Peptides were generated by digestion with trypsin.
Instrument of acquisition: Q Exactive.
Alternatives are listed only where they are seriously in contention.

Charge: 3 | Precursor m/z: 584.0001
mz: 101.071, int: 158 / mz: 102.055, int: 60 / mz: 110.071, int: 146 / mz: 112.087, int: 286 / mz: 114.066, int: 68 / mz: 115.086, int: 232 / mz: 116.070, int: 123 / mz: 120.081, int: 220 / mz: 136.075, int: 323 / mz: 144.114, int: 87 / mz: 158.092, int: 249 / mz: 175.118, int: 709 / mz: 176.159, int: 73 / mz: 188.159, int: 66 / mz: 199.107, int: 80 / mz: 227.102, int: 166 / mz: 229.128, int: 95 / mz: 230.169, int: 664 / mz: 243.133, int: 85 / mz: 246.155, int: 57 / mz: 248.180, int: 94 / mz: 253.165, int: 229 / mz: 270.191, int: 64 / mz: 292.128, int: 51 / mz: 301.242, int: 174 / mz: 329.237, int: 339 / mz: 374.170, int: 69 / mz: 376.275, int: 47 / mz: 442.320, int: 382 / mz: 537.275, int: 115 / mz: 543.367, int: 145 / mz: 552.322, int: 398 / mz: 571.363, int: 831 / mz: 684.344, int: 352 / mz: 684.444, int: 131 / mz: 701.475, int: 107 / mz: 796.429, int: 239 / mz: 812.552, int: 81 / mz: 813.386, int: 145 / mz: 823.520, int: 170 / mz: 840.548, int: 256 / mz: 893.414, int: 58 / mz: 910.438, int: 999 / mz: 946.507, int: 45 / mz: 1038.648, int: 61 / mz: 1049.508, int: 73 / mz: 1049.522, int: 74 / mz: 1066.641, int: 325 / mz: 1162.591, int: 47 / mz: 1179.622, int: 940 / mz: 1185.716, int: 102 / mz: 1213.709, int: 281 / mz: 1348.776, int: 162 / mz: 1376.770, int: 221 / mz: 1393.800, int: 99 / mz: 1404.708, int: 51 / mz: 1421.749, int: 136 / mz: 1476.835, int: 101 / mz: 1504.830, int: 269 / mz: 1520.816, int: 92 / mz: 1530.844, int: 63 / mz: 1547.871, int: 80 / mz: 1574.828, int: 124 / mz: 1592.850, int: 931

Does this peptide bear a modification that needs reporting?
Yes, this peptide has a TMT 6/10/11-plex tag on the N-terminus.

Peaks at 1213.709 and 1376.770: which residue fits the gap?
The residue matching the gap of 163.061 is tyrosine (Y), residue mass 163.063.

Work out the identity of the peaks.
175.118 (y(1)); 246.155 (y(2)); 537.275 (y(4)); 684.344 (y(5)); 813.386 (y(6)); 910.438 (y(7)); 1179.622 (y(9)); 1421.749 (y(11)); 329.237 (b(1)); 442.320 (b(2)); 571.363 (b(3)); 684.444 (b(4)); 840.548 (b(5)); 1066.641 (b(7)); 1213.709 (b(8)); 1376.770 (b(9)); 1504.830 (b(10)); 158.092 (y(1)-NH3); 229.128 (y(2)-NH3); 893.414 (y(7)-NH3); 1162.591 (y(9)-NH3); 1404.708 (y(11)-NH3); 823.520 (b(5)-NH3); 301.242 (a(1)); 543.367 (a(3)); 812.552 (a(5)); 1038.648 (a(7)); 1185.716 (a(8)); 1348.776 (a(9)); 1476.835 (a(10)); 199.107 (int(PE-CO)); 227.102 (int(PE)); 243.133 (int(LE)); 270.191 (int(LR)); 292.128 (int(YQ)); 374.170 (int(PEF)); 101.071 (immonium Q); 102.055 (immonium E); 112.087 (immonium R-NH3); 120.081 (immonium F); 136.075 (immonium Y); 230.169 (tag ion)

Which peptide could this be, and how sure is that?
{"(tmt)-VLELRPEFYQAR": "99%"}

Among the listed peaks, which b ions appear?
b1, b2, b3, b4, b5, b7, b8, b9 and b10.

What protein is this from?
J domain-containing protein (NEMVEDRAFT_v1g174406, A7SUB0), residues 55 to 66.

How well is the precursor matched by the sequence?
Taking 583.9998 as the calculated m/z, the error equals +0.5 ppm.